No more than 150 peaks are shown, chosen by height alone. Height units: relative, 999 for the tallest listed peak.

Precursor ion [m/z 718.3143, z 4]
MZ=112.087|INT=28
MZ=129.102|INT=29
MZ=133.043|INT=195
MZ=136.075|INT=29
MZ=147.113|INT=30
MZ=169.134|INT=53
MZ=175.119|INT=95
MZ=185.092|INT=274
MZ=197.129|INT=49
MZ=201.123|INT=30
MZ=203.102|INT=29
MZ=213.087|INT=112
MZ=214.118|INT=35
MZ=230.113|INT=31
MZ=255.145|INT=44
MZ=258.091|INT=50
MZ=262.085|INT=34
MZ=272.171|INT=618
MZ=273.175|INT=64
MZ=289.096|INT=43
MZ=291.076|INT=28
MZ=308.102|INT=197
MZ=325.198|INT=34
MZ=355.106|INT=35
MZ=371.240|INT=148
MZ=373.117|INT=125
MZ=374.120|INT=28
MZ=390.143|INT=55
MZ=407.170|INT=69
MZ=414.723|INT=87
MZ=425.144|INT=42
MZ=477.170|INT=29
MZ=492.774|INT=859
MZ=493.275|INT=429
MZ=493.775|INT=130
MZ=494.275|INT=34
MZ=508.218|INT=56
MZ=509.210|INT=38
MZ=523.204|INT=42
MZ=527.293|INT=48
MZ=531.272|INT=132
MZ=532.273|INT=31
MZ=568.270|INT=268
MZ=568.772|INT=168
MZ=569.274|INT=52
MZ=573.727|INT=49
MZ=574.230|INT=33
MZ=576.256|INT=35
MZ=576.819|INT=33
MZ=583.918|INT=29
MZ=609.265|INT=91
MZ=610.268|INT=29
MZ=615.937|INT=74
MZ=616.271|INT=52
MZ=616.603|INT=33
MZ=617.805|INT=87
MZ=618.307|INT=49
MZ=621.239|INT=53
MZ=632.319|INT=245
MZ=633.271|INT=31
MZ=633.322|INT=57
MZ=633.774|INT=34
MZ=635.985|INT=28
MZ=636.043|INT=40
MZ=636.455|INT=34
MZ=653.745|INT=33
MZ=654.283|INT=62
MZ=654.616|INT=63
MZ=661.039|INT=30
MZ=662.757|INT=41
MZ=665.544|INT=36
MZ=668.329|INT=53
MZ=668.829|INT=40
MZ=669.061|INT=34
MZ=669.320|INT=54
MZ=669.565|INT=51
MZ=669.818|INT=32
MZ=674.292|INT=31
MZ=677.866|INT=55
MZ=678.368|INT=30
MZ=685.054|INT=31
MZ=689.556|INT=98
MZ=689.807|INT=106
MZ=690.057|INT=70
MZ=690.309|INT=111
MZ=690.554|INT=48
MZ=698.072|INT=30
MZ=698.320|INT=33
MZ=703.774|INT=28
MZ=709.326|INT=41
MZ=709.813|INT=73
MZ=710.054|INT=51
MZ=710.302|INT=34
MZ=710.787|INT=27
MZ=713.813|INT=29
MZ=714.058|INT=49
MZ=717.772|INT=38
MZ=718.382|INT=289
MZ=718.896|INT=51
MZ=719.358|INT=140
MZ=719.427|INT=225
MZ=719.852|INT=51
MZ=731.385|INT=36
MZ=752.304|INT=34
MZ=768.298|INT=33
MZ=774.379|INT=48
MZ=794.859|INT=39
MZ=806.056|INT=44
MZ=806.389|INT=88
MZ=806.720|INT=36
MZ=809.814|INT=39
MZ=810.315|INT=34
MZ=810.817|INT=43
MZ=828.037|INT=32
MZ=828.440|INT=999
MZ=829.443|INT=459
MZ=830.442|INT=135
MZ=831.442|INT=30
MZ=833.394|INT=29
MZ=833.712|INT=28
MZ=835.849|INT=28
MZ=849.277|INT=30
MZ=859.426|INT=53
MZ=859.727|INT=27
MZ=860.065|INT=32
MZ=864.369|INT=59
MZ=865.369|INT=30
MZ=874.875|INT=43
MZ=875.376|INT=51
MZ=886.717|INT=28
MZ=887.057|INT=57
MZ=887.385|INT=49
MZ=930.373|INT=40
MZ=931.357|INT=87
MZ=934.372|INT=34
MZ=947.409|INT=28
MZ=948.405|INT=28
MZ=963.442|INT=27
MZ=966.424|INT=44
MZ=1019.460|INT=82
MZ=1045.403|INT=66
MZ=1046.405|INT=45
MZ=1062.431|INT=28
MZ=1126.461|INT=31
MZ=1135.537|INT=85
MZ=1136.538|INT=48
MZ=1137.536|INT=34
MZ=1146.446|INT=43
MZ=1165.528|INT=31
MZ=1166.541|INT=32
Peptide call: DPC(cam)C(cam)C(cam)RPVTC(cam)QTTVC(triox)RPVTC(cam)VPR
Certainty: probable
Elemental formula: C111H188N38O39S6
Theoretical neutral mass: 2869.2220 Da
Intensity explained: 68%
Backbone bonds with an ion: 18 of 22
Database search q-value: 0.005
Measured neutral mass: 2869.228 Da
Fragment assignments:
imm R-NH3 112.09
imm C(cam) 133.04
int PV-CO 169.13
y1 175.12
a2 185.09
int PV 197.13
int VT 201.12
int TT 203.10
b2 213.09
int QT 230.11
y2-NH3 255.15
int PC(cam) 258.09
int TC(cam) 262.09
y2 272.17
y2+i 273.18
int C(cam)Q 289.10
int C(triox)R 308.10
b3-H2O 355.11
y3 371.24
b3 373.12
b3+i 374.12
int TC(cam)Q 390.14
int VC(triox)R 407.17
y7²⁺ 414.72
b6²⁺ 425.14
int C(cam)C(cam)R 477.17
y8²⁺ 492.77
y8²⁺+i 493.28
y8²⁺+2i 493.78
y8²⁺+3i 494.28
int TVC(triox)R 508.22
b8²⁺ 523.20
y4 531.27
y4+i 532.27
y9²⁺ 568.27
y9²⁺+i 568.77
y9²⁺+2i 569.27
b9²⁺ 573.73
b9²⁺+i 574.23
y10²⁺ 617.81
y10²⁺+i 618.31
y5 632.32
y5+i 633.32
b10²⁺ 653.75
y11²⁺ 668.33
y11²⁺+i 668.83
y22⁴⁺ 689.56
y22⁴⁺+i 689.81
y22⁴⁺+2i 690.06
y22⁴⁺+3i 690.31
p-H2O⁴⁺ 713.81
p-NH3⁴⁺ 714.06
y6 731.39
b12²⁺ 768.30
b13-H2O²⁺ 809.81
b13-H2O²⁺+i 810.32
b13-H2O²⁺+2i 810.82
y7 828.44
y7+i 829.44
y7+2i 830.44
y7+3i 831.44
b6 849.28
y21³⁺ 886.72
y21³⁺+i 887.06
y21³⁺+2i 887.39
b8 1045.40
b8+i 1046.41
y9 1135.54
y9+i 1136.54
y9+2i 1137.54
b9 1146.45

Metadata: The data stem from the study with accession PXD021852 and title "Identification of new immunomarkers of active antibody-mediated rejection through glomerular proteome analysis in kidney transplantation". Organism of origin: Homo sapiens. The sample: material: laser-microdissected glomeruli from FFPE kidney allograft biopsy. Protein cleavage by trypsin. What were the spectra measured on? Orbitrap Fusion Lumos.